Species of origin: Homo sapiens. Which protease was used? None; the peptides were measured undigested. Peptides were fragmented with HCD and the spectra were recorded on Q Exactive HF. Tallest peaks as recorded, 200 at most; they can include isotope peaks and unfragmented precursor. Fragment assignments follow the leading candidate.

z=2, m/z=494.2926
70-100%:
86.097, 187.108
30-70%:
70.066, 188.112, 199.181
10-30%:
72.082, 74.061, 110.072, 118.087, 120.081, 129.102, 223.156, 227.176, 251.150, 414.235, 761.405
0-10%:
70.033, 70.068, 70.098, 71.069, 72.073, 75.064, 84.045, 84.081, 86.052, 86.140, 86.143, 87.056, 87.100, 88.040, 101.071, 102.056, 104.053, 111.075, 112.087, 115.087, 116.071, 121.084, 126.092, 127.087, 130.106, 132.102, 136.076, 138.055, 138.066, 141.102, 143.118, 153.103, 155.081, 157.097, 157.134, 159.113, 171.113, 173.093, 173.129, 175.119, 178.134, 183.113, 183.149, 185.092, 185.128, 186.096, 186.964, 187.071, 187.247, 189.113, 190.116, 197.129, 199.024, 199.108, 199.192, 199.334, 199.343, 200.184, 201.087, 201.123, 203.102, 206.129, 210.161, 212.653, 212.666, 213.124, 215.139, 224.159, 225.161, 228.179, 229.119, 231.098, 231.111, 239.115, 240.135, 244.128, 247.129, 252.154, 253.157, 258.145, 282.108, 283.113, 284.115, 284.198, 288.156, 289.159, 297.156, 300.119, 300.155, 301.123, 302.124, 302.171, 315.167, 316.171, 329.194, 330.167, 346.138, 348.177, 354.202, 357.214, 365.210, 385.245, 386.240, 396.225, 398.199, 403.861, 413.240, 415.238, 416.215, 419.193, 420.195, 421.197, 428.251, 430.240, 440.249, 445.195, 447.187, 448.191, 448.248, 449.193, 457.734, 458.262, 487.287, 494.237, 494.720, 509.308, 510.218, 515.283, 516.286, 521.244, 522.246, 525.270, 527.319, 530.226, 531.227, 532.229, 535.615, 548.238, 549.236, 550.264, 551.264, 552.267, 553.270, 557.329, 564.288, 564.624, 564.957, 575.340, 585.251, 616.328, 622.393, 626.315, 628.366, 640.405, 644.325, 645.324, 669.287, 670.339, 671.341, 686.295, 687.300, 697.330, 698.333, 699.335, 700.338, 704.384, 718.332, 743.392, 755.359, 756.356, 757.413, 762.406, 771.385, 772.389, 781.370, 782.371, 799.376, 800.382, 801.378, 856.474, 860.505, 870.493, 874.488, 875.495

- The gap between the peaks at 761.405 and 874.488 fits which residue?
  Delta = 113.083; match: leucine or isoleucine (L/I) (residue mass 113.084).

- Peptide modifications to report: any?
  No modification to report.

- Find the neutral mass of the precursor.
  The calculation (m/z − 1.00728) × 2 returns 986.571 Da.

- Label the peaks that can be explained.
  118.087 = y1, 247.129 = y2, 348.177 = y3, 575.340 = y5, 704.384 = y6, 761.405 = y7, 874.488 = y8, 227.176 = b2, 284.198 = b3, 413.240 = b4, 640.405 = b6, 870.493 = b8, 229.119 = y2-H2O, 330.167 = y3-H2O, 557.329 = y5-H2O, 743.392 = y7-H2O, 856.474 = y8-H2O, 622.393 = b6-H2O, 199.181 = a2, 385.245 = a4, 297.156 = int. GEK-H2O, 300.155 = int. LGE, 315.167 = int. GEK, 357.214 = int. EKV, 414.235 = int. GEKV, 428.251 = int. LGEK, 458.262 = int. EKVT, 72.082 = imm. V, 74.061 = imm. T, 84.045 = imm. E-H2O, 84.081 = imm. K-NH3, 86.097 = imm. L/I, 102.056 = imm. E, 75.064 = imm. T iso1, 228.179 = b2 iso1, 316.171 = int. GEK iso1, 415.238 = int. GEKV iso1, 762.406 = y7 iso1, 875.495 = y8 iso1

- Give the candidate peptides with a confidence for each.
  1. LLGEKVTEV | 98%

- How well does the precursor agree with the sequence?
  m/z calculated: 494.2897. Resulting error: +5.9 ppm.

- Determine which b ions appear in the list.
  b2, b3, b4, b6 and b8.